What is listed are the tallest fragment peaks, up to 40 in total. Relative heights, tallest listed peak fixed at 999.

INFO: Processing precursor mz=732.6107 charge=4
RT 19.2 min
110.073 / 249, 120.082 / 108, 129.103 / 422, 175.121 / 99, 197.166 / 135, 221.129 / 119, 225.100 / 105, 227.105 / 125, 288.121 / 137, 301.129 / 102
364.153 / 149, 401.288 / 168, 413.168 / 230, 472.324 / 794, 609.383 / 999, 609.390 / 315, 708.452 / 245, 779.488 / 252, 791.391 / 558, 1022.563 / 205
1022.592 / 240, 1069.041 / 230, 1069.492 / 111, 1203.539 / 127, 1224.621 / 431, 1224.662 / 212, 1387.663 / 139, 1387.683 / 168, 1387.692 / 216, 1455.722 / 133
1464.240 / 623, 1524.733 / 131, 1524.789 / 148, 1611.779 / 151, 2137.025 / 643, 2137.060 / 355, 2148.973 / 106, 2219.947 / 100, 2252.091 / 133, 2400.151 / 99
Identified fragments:
  175.12 y1 +R
  401.29 y3 +LI
  472.32 y4 +A
  609.38 y5 +H
  708.45 y6 +V
  779.49 y7 +A
  1022.56 y10 +GGE
  1224.62 y12 +SD
  1387.69 y13 +Y
  1524.73 y14 +H
  1611.78 y15 +S
  2137.03 y20
  2252.09 y21 +D
  791.39 b7
  1203.54 b11
  2148.97 b20
  2219.95 b21 +A
  288.12 internal ADT
  301.13 internal HY
  413.17 internal DPEA
  110.07 imm H
  120.08 imm F
Proposed sequence: KIADTFDPEADLSHYSDGGEAVHALIR (confidence 0.99)
Calculated monoisotopic mass: 2926.4097 Da | Bond coverage: 14 of 26 | Protein: Hemocyanin (C7M84_018725, A0A3R7P7W3) | Protein positions: 46-72 | Measured neutral mass: 2926.414 Da | Residues whose order the peaks leave open: K1-F6, P8-D11, S16-D17, G18-E20

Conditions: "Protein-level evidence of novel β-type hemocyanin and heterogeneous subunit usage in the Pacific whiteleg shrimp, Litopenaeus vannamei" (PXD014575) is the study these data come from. The sample was taken from Penaeus vannamei. Experimental condition: material: hemolymph. The peptides result from digestion with trypsin. Acquisition instrument: TripleTOF 5600.